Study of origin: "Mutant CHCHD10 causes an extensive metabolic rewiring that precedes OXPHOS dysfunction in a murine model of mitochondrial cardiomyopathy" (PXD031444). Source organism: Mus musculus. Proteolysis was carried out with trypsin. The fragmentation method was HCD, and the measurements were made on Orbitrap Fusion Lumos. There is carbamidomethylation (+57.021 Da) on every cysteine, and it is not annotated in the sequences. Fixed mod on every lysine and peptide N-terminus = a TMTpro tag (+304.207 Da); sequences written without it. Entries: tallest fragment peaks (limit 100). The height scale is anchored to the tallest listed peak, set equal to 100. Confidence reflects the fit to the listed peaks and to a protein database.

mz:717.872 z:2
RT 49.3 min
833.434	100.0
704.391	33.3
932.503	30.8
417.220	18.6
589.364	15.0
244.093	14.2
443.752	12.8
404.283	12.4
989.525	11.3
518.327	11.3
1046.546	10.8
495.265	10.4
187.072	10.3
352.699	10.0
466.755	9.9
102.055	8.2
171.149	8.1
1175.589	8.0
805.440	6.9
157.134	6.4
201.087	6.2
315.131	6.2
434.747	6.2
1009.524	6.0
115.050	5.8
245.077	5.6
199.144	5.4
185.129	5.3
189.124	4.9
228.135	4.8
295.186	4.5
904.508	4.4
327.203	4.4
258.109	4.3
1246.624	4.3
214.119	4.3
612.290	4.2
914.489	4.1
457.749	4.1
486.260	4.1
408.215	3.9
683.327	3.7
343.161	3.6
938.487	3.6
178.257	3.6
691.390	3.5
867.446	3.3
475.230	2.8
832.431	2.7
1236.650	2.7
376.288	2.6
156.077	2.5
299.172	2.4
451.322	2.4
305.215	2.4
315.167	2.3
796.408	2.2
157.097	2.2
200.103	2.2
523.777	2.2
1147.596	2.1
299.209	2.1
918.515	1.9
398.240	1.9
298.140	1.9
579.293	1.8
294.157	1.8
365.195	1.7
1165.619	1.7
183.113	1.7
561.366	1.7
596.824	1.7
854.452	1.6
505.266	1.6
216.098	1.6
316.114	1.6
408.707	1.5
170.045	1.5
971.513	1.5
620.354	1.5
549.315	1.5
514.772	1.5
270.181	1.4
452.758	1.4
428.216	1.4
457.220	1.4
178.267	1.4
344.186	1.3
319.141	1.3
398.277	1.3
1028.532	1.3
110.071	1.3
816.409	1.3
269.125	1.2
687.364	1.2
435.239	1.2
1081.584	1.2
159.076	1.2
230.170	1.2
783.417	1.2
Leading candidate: VNADEVGGEALG - 0.99
Modifications: only the fixed ones
Chemical formula: C54[13C]7H100N14[15N]2O23
Explained intensity: 63%
Bonds covered: 10 of 11
Observed mass: 1433.729 Da
Peak labels: {"833.43": "b5", "704.39": "b4", "932.50": "b6", "589.36": "b3", "244.09": "int(GGE)", "404.28": "b1", "989.53": "b7", "518.33": "b2", "1046.55": "b8", "187.07": "int(AD)", "102.06": "immonium E", "1175.59": "b9", "805.44": "a5", "157.13": "int(AL-28)", "201.09": "int(EA)", "315.13": "int(GGEA)", "115.05": "int(GG)", "245.08": "int(DE)", "185.13": "int(AL)", "189.12": "y2", "904.51": "a6", "258.11": "int(GEA)", "1246.62": "b10", "214.12": "int(VGG)", "914.49": "b6-18", "343.16": "int(EVGG)", "376.29": "a1", "305.22": "whole tag", "157.10": "int(VG)", "1147.60": "a9", "561.37": "a3", "316.11": "int(ADE)", "971.51": "b7-18", "428.22": "y5-18", "1028.53": "b8-18", "816.41": "b5-17", "687.36": "b4-17", "159.08": "int(AD-28)"}